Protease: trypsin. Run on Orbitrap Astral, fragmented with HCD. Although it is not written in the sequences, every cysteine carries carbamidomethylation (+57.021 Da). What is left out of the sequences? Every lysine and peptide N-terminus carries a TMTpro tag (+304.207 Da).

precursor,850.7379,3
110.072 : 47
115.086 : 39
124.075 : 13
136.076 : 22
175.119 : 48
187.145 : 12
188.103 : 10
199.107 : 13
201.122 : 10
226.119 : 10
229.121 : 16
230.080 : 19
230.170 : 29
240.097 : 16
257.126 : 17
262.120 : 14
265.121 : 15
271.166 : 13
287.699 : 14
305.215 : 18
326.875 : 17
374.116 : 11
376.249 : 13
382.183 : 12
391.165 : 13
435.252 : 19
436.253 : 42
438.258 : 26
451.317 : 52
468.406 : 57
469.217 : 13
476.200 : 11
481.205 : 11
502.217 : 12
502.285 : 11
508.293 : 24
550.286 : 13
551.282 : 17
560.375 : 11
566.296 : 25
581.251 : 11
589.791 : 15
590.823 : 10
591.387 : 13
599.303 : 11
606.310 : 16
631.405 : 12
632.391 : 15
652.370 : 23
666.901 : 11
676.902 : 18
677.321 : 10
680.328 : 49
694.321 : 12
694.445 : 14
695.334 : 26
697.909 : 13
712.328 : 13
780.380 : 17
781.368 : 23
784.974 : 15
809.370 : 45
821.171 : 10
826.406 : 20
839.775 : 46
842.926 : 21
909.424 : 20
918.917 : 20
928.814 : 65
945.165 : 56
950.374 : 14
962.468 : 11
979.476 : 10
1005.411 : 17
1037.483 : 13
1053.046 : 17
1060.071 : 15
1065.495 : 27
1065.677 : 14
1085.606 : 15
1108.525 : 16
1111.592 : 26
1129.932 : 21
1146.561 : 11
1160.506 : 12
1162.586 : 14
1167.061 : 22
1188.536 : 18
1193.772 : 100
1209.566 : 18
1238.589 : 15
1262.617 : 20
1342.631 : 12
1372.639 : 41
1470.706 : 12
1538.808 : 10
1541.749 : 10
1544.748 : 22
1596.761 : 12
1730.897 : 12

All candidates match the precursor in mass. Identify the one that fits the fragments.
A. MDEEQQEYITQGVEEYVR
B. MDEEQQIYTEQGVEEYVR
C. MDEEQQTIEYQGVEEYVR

B; MDEEQQIYTEQGVEEYVR. Looking at matched b and y ions, we get 9 for A, 12 for B and 9 for C.

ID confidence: 0.99
Identified fragments: y1 = 175.119, y4 = 566.296, y5 = 695.334, y8 = 979.476, y9 = 1108.525, y10 = 1209.566, y11 = 1372.639, b1 = 436.253, b2 = 551.282, b3 = 680.328, b4 = 809.370, b6 = 1065.495, y5-H2O = 677.321, y8-NH3 = 962.468, y13-NH3 = 1596.761, a4 = 781.368, a6 = 1037.483, imm. Y = 136.076, tag ion = 305.215